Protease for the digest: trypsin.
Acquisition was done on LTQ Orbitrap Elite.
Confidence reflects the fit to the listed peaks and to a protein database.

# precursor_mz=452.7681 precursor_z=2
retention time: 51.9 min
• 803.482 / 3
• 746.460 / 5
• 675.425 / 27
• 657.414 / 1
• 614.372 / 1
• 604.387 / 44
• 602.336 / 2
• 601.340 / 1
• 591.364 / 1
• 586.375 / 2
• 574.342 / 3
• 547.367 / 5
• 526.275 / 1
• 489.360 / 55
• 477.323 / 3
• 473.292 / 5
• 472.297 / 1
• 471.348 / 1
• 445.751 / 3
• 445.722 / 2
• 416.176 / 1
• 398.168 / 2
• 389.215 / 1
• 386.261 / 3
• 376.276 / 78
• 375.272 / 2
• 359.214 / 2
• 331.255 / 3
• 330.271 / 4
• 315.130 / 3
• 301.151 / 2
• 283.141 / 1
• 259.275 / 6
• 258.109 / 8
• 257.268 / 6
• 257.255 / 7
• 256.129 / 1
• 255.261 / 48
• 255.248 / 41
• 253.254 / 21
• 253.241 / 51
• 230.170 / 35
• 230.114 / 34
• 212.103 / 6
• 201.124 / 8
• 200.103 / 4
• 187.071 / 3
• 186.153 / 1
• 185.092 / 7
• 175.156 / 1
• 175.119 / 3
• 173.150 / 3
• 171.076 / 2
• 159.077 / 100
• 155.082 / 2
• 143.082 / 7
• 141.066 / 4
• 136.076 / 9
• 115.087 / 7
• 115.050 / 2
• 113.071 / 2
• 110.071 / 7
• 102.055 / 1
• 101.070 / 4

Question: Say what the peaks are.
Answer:
mz,ion
376.276,y1
489.360,y2
604.387,y3
675.425,y4
746.460,y5
159.077,b2
230.114,b3
301.151,b4
416.176,b5
471.348,y2-H2O
586.375,y3-H2O
657.414,y4-H2O
141.066,b2-H2O
212.103,b3-H2O
283.141,b4-H2O
398.168,b5-H2O
115.087,int. AA-CO
143.082,int. AA
187.071,int. AD
258.109,int. AAD
230.170,intact tag

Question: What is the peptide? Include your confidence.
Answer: SAAADLK(tmt) 99%

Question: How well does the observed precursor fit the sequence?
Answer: The theoretical m/z is 452.7687, which gives an error of -1.3 ppm.